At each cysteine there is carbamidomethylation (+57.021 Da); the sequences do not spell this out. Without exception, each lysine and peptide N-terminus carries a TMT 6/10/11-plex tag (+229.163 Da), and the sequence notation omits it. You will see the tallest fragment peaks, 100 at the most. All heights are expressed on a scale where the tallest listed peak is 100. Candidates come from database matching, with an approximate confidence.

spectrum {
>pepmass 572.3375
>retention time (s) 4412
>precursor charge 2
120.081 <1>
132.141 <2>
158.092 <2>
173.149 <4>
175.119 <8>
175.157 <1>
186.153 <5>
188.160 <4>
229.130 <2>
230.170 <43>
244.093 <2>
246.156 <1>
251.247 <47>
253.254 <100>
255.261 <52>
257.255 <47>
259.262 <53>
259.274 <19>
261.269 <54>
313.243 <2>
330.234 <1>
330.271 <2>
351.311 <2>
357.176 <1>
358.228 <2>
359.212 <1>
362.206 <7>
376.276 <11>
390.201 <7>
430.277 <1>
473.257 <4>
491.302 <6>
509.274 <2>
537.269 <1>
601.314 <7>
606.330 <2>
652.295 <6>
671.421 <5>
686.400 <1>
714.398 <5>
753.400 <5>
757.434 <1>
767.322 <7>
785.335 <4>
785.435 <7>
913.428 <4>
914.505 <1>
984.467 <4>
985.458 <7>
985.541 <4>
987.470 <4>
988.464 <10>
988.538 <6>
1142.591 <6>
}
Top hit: QDQLAIAR
How sure: 90%
Modified residues: only the fixed ones | Monoisotopic mass: 1142.6611 Da | Matched intensity: 15% | Bond coverage: 7 of 7 | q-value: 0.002 | Precursor neutral mass: 1142.660 Da | Residues whose order the peaks leave open: none
Peak assignments: y1-NH3 (158.09), y1 (175.12), y2-NH3 (229.13), whole tag (230.17), y2 (246.16), a1 (330.23), b1 (358.23), y4 (430.28), b2 (473.26), b3 (601.31), y6 (671.42), a4 (686.40), b4 (714.40), b5 (785.44)

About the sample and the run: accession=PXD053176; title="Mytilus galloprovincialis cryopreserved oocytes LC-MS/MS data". Sample from Mytilus galloprovincialis. Conditions of this sample: material: oocytes; multiplexed conditions: seawater control, DMSO 1.5 M, ethylene glycol 1.5 M, each cryoprotectant with flash freezing or monitored slow freezing; fraction: 3. The proteins had been digested by trypsin. Instrument: LTQ Orbitrap Elite.